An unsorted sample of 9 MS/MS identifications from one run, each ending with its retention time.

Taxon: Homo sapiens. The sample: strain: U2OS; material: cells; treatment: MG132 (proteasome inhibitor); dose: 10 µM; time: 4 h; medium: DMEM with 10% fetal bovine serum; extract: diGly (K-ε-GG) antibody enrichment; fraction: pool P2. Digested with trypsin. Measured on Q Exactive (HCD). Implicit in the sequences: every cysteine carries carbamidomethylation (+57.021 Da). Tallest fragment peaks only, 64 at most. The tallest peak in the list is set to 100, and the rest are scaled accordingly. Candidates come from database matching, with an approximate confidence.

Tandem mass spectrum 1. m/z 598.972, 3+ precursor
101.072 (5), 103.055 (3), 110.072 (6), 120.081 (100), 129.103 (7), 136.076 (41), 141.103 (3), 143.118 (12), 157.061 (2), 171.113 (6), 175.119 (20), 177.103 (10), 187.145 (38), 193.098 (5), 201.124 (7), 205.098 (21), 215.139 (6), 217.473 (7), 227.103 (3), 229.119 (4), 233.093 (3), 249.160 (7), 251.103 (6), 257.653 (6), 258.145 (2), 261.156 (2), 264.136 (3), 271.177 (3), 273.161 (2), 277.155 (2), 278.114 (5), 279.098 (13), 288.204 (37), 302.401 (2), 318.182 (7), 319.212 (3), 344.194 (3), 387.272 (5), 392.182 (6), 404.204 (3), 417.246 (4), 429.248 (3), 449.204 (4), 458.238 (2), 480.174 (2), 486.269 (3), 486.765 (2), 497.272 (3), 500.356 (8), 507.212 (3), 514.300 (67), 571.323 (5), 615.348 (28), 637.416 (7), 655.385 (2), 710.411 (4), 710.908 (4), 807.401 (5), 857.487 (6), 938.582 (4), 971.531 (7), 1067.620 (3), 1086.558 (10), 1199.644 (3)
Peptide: FGIYDIDNK(+114.04)TPELR - 0.99
Marked peaks: 120.08 (Imm-F), 136.08 (Imm-Y), 143.12 (GI-CO internal), 171.11 (GI internal), 175.12 (y_1), 177.10 (a_2), 201.12 (DI-CO internal), 205.10 (b_2), 227.10 (PE internal), 229.12 (DI internal), 249.16 (IY-CO internal), 251.10 (YD-CO internal), 257.65 (y_4²⁺), 271.18 (y_2-NH3), 277.16 (IY internal), 279.10 (YD internal), 288.20 (y_2), 318.18 (b_3), 344.19 (K(+114.04)T internal), 392.18 (IYD internal), 417.25 (y_3), 429.25 (y_6²⁺), 449.20 (GIYD internal), 458.24 (NK(+114.04)T internal), 486.27 (y_7²⁺), 497.27 (y_4-NH3), 507.21 (YDID internal), 514.30 (y_4), 615.35 (y_5), 857.49 (y_6), 971.53 (y_7), 1086.56 (y_8), 1199.64 (y_9)
RT: 72.7 min

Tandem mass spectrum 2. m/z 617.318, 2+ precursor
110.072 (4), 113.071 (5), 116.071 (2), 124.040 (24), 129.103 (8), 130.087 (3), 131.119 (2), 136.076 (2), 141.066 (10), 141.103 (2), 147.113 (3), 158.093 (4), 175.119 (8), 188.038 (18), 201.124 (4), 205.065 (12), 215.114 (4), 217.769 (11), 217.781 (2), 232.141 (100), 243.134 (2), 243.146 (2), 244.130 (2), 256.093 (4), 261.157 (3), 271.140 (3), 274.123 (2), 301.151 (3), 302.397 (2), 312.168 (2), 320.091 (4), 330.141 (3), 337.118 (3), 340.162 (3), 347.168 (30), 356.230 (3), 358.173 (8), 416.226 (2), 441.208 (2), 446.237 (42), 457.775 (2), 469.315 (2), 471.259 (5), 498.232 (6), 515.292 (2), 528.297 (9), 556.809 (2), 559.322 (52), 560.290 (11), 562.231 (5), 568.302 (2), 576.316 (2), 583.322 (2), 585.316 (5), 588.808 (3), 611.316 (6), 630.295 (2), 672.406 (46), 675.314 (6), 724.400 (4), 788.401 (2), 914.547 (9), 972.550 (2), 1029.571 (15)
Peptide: GM(+15.99)DK(+114.04)LIVDGR - 0.99
Marked peaks: 141.07 (b_2-CH4SO), 158.09 (y_1-NH3), 175.12 (y_1), 205.07 (b_2), 215.11 (y_2-NH3), 232.14 (y_2), 256.09 (b_3-CH4SO), 320.09 (b_3), 330.14 (y_3-NH3), 347.17 (y_3), 356.23 (K(+114.04)L internal), 358.17 (DK(+114.04) internal), 446.24 (y_4), 457.78 (y_7²⁺), 469.32 (K(+114.04)LI internal), 471.26 (DK(+114.04)L internal), 498.23 (b_4-CH4SO), 515.29 (y_8²⁺), 556.81 (y_9-CH4SO²⁺), 559.32 (y_5), 562.23 (b_4), 585.32 (prec-CH4SO²⁺), 588.81 (y_9²⁺), 611.32 (b_5-CH4SO), 672.41 (y_6), 675.31 (b_5), 724.40 (b_6-CH4SO), 788.40 (b_6), 914.55 (y_7), 1029.57 (y_8)
RT: 30.8 min

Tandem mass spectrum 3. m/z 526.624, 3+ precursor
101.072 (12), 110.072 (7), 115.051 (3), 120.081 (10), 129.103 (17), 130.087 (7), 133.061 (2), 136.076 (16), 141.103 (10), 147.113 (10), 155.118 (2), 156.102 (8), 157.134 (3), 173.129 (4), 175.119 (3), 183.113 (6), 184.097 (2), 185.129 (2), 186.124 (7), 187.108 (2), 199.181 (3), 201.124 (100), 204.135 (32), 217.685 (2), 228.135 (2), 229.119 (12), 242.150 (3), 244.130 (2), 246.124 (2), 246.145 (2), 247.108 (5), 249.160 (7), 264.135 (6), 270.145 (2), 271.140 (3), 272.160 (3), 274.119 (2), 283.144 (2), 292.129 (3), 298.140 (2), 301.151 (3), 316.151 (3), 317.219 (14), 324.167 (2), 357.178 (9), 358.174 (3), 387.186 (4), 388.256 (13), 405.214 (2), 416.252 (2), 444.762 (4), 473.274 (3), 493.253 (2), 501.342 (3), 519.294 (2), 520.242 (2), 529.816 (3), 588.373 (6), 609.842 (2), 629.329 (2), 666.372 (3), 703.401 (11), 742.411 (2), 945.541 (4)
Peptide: DIQYLK(+114.04)DSLALGK - 0.99
Marked peaks: 101.07 (Imm-Q), 129.10 (y_1-H2O), 130.09 (y_1-NH3), 136.08 (Imm-Y), 147.11 (y_1), 157.13 (LA-CO internal), 185.13 (LA internal), 186.12 (y_2-H2O), 187.11 (y_2-NH3), 201.12 (a_2), 204.14 (y_2), 229.12 (b_2), 242.15 (IQ internal), 264.14 (QY-CO internal), 272.16 (SLA internal), 292.13 (QY internal), 298.14 (DSL-H2O internal), 316.15 (DSL internal), 317.22 (y_3), 357.18 (b_3), 358.17 (K(+114.04)D internal), 387.19 (DSLA internal), 388.26 (y_4), 405.21 (IQY internal), 473.27 (y_8²⁺), 501.34 (y_5), 519.29 (YLK(+114.04) internal), 520.24 (b_4), 529.82 (y_9²⁺), 588.37 (y_6), 666.37 (y_11-H2O²⁺), 703.40 (y_7), 945.54 (y_8)
RT: 74.0 min

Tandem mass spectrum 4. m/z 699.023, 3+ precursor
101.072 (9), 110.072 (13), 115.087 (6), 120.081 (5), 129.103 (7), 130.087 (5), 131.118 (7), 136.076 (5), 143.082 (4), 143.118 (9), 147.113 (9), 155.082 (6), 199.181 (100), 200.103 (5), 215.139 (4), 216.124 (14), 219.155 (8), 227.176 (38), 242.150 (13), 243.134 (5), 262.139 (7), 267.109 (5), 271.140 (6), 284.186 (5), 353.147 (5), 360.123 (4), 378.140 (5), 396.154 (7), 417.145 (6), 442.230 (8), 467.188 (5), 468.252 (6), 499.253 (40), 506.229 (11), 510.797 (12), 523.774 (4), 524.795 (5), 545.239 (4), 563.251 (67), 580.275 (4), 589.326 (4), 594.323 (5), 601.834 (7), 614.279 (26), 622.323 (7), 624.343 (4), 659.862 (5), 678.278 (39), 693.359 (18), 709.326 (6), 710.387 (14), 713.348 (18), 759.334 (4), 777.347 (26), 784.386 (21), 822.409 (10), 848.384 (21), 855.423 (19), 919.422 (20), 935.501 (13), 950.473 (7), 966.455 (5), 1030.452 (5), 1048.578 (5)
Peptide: LLEEHAK(+114.04)LQAAVDGPM(+15.99)DK - 0.99
Marked peaks: 101.07 (Imm-Q), 110.07 (Imm-H), 115.09 (AA-CO internal), 129.10 (y_1-H2O), 130.09 (y_1-NH3), 143.08 (AA internal), 147.11 (y_1), 155.08 (GP internal), 199.18 (a_2), 200.10 (QA internal), 215.14 (LE-CO internal), 227.18 (b_2), 242.15 (LQ internal), 243.13 (LE internal), 262.14 (y_2), 267.11 (EH internal), 271.14 (QAA internal), 360.12 (PM(+15.99)D internal), 378.14 (EEH-H2O internal), 396.15 (EEH internal), 417.15 (DGPM(+15.99) internal), 442.23 (y_4-CH4SO), 467.19 (EEHA internal), 468.25 (b_7²⁺), 499.25 (y_5-CH4SO), 506.23 (y_4), 524.80 (b_8²⁺), 545.24 (y_5-H2O), 563.25 (y_5), 594.32 (a_5), 614.28 (y_6-CH4SO), 622.32 (b_5), 624.34 (b_10²⁺), 659.86 (b_11²⁺), 678.28 (y_6), 693.36 (b_6), 713.35 (y_7-CH4SO), 759.33 (y_7-H2O), 777.35 (y_7), 784.39 (y_8-CH4SO), 848.38 (y_8), 855.42 (y_9-CH4SO), 919.42 (y_9), 935.50 (b_7), 1030.45 (y_10-NH3), 1048.58 (b_8)
RT: 47.0 min

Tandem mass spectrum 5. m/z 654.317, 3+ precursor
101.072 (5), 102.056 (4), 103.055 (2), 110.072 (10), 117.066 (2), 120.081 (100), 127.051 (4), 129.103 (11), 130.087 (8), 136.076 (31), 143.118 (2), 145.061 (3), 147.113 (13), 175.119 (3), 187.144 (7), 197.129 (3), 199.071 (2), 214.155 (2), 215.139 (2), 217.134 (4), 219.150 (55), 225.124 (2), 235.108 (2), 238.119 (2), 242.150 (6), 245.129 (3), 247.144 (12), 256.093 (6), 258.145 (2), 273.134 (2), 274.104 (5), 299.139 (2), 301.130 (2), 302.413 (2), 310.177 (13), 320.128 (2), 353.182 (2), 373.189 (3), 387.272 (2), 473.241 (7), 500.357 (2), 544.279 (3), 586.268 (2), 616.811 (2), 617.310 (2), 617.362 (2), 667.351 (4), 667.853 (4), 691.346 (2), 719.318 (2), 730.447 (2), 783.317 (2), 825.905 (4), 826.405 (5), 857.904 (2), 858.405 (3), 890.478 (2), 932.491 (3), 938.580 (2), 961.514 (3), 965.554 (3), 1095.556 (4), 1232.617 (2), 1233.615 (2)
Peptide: FVATM(+15.99)YHYLQFAYYK - 0.99
Marked peaks: 101.07 (Imm-Q), 110.07 (Imm-H), 120.08 (Imm-F), 129.10 (y_1-H2O), 130.09 (y_1-NH3), 136.08 (Imm-Y), 147.11 (y_1), 214.16 (LQ-CO internal), 219.15 (a_2), 235.11 (AY internal), 242.15 (LQ internal), 247.14 (b_2), 273.13 (YH-CO internal), 301.13 (YH internal), 310.18 (y_2), 320.13 (ATM(+15.99) internal), 473.24 (y_3), 544.28 (y_4), 616.81 (y_9²⁺), 617.31 (y_9²⁺+i), 691.35 (y_5), 825.91 (y_13-CH4SO²⁺), 826.41 (y_13-CH4SO²⁺+i), 857.90 (y_13²⁺), 858.41 (y_13²⁺+i), 932.49 (y_7), 1095.56 (y_8), 1232.62 (y_9), 1233.62 (y_9+i)
RT: 77.0 min

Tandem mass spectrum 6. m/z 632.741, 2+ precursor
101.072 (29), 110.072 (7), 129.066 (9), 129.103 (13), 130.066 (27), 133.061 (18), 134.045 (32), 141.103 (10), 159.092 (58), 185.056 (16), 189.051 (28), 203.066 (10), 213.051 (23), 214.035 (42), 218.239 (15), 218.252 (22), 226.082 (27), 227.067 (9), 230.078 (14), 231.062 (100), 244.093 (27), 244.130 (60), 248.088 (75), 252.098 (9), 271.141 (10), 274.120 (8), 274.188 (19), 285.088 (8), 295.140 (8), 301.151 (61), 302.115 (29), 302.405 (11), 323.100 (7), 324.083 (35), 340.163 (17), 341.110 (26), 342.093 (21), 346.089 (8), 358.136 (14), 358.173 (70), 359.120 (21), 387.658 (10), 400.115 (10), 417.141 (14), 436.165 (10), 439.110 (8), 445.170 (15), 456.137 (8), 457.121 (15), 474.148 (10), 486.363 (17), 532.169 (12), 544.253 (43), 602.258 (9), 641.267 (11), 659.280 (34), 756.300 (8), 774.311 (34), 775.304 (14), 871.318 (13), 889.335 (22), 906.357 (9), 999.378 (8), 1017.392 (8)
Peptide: K(+114.04)DWDDDQND - 0.99
Marked peaks: 101.07 (Imm-Q), 134.05 (y_1), 159.09 (Imm-W), 230.08 (y_2-H2O), 231.06 (y_2-NH3), 244.09 (DQ internal), 248.09 (y_2), 274.12 (DW-CO internal), 302.12 (DW internal), 340.16 (b_2-H2O), 346.09 (DDD internal), 358.14 (y_3-H2O), 358.17 (b_2), 359.12 (y_3-NH3), 387.66 (b_5²⁺), 417.14 (DWD internal), 436.17 (b_6-H2O²⁺), 445.17 (b_6²⁺), 474.15 (y_4-NH3), 532.17 (DWDD internal), 544.25 (b_3), 641.27 (b_4-H2O), 659.28 (b_4), 756.30 (b_5-H2O), 774.31 (b_5), 871.32 (b_6-H2O), 889.34 (b_6), 999.38 (b_7-H2O), 1017.39 (b_7)
RT: 19.1 min

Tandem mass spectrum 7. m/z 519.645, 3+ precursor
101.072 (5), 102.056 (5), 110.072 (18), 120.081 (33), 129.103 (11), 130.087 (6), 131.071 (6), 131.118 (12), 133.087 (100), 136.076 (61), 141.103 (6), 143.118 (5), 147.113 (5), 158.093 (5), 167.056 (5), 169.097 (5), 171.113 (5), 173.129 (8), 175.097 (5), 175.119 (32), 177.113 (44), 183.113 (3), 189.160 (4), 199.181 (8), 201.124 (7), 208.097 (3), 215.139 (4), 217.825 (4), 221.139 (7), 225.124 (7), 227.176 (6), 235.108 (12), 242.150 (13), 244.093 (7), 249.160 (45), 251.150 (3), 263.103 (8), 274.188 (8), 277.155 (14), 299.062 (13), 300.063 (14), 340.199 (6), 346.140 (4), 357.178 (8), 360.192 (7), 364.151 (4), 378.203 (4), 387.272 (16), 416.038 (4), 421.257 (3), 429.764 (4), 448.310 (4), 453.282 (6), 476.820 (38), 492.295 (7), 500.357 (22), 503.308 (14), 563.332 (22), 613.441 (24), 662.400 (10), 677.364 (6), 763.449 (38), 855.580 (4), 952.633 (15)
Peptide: IQDFTPK(+114.04)LLLVR - 0.99
Marked peaks: 101.07 (Imm-Q), 120.08 (Imm-F), 158.09 (y_1-NH3), 175.12 (y_1), 225.12 (b_2-NH3), 242.15 (b_2), 274.19 (y_2), 346.14 (DFT-H2O internal), 357.18 (b_3), 364.15 (DFT internal), 387.27 (y_3), 453.28 (PK(+114.04)L internal), 476.82 (y_7²⁺), 500.36 (y_4), 613.44 (y_5), 855.58 (y_6), 952.63 (y_7)
RT: 79.4 min

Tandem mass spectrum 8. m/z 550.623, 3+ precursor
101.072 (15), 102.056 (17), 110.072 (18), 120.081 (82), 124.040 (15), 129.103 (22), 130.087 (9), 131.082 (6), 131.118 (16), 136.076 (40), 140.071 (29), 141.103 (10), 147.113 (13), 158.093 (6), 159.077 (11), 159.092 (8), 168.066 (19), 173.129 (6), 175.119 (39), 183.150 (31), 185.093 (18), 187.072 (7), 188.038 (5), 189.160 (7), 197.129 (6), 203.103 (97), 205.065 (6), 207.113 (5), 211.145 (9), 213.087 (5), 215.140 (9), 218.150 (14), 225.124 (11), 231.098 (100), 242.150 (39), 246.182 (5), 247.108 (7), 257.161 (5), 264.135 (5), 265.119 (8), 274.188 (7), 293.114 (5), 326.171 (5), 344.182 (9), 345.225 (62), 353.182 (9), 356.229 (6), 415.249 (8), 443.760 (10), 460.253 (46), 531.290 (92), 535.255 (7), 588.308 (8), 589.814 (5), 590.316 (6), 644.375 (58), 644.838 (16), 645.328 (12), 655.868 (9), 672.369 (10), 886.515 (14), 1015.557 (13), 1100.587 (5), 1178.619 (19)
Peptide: TEIQYEK(+114.04)LADAVR - 0.99
Marked peaks: 101.07 (Imm-Q), 102.06 (Imm-E), 136.08 (Imm-Y), 158.09 (y_1-NH3), 159.08 (AD-CO internal), 175.12 (y_1), 187.07 (AD internal), 203.10 (a_2), 213.09 (b_2-H2O), 231.10 (b_2), 242.15 (IQ internal), 257.16 (y_2-NH3), 265.12 (YE-CO internal), 274.19 (y_2), 293.11 (YE internal), 326.17 (b_3-H2O), 344.18 (b_3), 345.23 (y_3), 356.23 (K(+114.04)L internal), 443.76 (y_7²⁺), 460.25 (y_4), 531.29 (y_5), 535.26 (YEK(+114.04) internal), 589.81 (y_9²⁺), 590.32 (y_9²⁺+i), 644.38 (y_6), 644.84 (y_10-H2O²⁺), 645.33 (y_10-NH3²⁺), 886.52 (y_7), 1015.56 (y_8), 1178.62 (y_9)
RT: 63.3 min

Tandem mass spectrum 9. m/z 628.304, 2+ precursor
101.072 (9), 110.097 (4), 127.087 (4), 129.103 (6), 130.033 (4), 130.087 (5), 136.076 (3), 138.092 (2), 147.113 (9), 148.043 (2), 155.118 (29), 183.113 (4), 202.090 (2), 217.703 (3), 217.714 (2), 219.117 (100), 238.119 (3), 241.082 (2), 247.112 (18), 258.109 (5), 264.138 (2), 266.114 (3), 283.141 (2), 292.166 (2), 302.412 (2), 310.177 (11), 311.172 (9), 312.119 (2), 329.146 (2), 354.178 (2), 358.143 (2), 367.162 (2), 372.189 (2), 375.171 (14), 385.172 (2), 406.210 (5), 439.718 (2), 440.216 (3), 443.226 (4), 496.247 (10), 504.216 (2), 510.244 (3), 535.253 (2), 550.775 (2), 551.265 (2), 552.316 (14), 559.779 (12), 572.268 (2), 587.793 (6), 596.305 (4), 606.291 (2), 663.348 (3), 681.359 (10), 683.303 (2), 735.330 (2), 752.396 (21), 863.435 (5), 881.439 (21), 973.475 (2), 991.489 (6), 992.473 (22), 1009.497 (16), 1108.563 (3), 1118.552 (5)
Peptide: M(+15.99)VQEAEK(+114.04)YK - 0.99
Marked peaks: 101.07 (Imm-Q), 129.10 (y_1-H2O), 130.09 (y_1-NH3), 136.08 (Imm-Y), 147.11 (y_1), 183.11 (b_2-CH4SO), 219.12 (a_2), 247.11 (b_2), 258.11 (QE internal), 292.17 (y_2-H2O), 310.18 (y_2), 311.17 (b_3-CH4SO), 329.15 (QEA internal), 354.18 (EK(+114.04)-H2O internal), 358.14 (b_3-NH3), 372.19 (EK(+114.04) internal), 375.17 (b_3), 406.21 (K(+114.04)Y internal), 440.22 (b_4-CH4SO), 443.23 (AEK(+114.04) internal), 496.25 (y_7-H2O²⁺), 504.22 (b_4), 535.25 (EK(+114.04)Y internal), 552.32 (y_3), 572.27 (EAEK(+114.04) internal), 596.31 (prec-CH4SO²⁺), 606.29 (AEK(+114.04)Y internal), 663.35 (y_4-H2O), 681.36 (y_4), 752.40 (y_5), 863.44 (y_6-H2O), 881.44 (y_6), 991.49 (y_7-H2O), 992.47 (y_7-NH3), 1009.50 (y_7), 1108.56 (y_8)
RT: 14.5 min